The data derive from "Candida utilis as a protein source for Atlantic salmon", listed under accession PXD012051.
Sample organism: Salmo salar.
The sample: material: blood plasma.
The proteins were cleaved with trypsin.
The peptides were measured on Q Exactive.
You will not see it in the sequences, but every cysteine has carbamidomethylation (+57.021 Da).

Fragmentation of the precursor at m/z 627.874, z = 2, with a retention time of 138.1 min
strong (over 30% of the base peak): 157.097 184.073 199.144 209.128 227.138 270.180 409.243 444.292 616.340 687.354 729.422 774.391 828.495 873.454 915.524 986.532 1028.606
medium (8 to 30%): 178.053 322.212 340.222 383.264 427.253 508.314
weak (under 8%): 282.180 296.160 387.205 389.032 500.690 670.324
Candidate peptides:
1. (+26.02)-ISLSVLGDVLGR (90%)
Mods: an acetaldehyde adduct on the N-terminus | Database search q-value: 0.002 | Protein's organism: Salmo salar | Order taken from the database: I1-S2, G7-D8, V9-R12
What each peak is: 199.144 [a2]; 209.128 [b2-H2O]; 227.138 [b2]; 270.180 [int(VLG)]; 322.212 [b3-H2O]; 340.222 [b3]; 409.243 [b4-H2O]; 427.253 [b4]; 444.292 [y4]; 508.314 [b5-H2O]; 616.340 [y6]; 729.422 [y7]; 828.495 [y8]; 915.524 [y9]; 1028.606 [y10]